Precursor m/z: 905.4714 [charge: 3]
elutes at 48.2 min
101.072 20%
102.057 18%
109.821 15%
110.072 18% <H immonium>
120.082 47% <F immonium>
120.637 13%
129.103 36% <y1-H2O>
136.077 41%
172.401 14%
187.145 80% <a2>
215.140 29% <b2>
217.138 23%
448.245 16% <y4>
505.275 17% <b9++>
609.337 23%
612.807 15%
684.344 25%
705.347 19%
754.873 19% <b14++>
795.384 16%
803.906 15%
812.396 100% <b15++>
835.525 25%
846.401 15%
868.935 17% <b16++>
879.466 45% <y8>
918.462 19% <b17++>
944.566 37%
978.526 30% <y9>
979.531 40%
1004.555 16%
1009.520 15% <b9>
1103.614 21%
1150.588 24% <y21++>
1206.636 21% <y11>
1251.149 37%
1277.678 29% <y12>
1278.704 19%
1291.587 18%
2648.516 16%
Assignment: TLAETKDLHIDEAADIVNAFVDSVK
How sure: probable, 90%
PTMs: none | Precursor mass error: +4.2 ppm | Backbone bonds with an ion: 9 of 24 | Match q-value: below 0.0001 | From protein: Integration host factor subunit beta (C3Y92_12065, A0A4P6HLN4) | Position in protein: 9-33 | Stretches of unproven order: T1-L2, A3-E4, T5-H9, I10-A13, N18-V21, D22-K25

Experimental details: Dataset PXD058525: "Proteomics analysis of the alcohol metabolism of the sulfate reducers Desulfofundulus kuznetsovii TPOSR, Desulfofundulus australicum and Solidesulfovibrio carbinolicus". Recorded for this sample: material: cells; genotype: wild type; treatment: electron donor: methanol; dose: 20 mM; medium: sulfate basal medium with cobalt and vitamin B12; time: mid-exponential phase. Digest: trypsin. Data were collected with HCD fragmentation on Orbitrap Exploris 480.